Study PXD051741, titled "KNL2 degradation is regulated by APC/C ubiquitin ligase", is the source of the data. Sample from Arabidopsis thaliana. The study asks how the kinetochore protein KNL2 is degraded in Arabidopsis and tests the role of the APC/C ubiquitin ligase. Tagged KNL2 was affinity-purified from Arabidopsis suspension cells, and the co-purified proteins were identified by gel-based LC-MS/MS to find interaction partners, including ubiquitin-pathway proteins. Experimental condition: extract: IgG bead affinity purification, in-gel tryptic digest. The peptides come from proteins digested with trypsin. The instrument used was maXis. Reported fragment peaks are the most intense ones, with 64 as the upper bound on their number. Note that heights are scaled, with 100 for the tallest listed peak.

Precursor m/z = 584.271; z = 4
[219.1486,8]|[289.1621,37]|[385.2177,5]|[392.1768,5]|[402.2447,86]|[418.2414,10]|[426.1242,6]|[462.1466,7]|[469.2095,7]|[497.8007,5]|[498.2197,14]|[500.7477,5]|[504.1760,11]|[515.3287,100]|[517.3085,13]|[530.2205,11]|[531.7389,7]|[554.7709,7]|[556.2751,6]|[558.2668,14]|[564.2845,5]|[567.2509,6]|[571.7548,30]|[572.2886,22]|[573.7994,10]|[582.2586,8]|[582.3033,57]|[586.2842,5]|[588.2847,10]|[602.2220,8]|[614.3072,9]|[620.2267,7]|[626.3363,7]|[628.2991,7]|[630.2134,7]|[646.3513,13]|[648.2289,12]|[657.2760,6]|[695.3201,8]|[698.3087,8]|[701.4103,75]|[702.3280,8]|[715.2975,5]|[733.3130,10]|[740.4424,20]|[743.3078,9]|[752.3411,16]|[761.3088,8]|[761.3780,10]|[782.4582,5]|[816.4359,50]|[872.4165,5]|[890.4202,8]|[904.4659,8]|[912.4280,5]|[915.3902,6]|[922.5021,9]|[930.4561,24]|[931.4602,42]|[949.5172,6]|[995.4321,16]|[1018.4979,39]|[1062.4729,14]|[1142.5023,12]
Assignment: QKDNPDYAFLFGGEGHGYYR 90%
Mods: none
Molecular formula: C107H144N28O32
Monoisotopic mass: 2333.0501 Da
Explained intensity: 14%
Cleavages seen: 7 of 19
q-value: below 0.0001
From protein: SUPPRESSOR-OF-WHITE-APRICOT/SURP RNA-binding domain containing protein 1 (SWAP1, O49570)
Annotated peaks:
- 469.2095: b4-NH3
- 498.2197: y9²⁺
- 558.2668: y4
- 571.7548: y10²⁺
- 628.2991: y11²⁺
- 695.3201: y5
- 698.3087: b6
- 752.3411: y6
- 915.3902: b8-NH3
- 995.4321: y9
- 1142.5023: y10